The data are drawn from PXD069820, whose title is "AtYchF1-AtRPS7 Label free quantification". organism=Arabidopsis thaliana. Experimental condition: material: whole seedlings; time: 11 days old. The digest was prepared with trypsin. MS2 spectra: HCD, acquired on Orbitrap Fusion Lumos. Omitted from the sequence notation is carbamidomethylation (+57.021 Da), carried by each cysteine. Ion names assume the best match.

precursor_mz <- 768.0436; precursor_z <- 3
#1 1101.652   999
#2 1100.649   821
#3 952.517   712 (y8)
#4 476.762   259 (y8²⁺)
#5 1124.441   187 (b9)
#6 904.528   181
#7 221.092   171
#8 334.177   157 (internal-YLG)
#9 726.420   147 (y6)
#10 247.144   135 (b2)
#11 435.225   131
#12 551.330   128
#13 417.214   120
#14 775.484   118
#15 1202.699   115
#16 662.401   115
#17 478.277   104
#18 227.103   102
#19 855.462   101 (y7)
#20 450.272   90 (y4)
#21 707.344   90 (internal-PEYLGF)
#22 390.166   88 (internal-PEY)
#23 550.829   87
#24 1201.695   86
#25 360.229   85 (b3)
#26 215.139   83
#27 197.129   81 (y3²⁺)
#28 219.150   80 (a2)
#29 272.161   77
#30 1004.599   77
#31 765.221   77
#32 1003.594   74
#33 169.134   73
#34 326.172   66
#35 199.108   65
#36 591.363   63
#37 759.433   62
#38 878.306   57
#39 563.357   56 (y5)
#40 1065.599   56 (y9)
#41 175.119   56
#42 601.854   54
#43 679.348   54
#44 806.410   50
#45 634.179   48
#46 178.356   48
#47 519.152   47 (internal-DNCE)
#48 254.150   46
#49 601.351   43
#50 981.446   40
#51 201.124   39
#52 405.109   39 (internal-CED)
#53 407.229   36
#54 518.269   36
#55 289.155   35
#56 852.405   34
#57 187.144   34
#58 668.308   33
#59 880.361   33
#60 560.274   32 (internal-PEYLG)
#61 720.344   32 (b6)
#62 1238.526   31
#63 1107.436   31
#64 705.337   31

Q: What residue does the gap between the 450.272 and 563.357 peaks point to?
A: Subtraction gives 113.085, which matches the residue mass of leucine or isoleucine (L/I) (113.084).

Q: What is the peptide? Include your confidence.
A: VFIMDNCEDIIPEYLGFVK - 0.99

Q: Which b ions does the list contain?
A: b2, b3, b6 and b9.

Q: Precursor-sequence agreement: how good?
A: Error +1.2 ppm vs. calculated m/z 768.0427.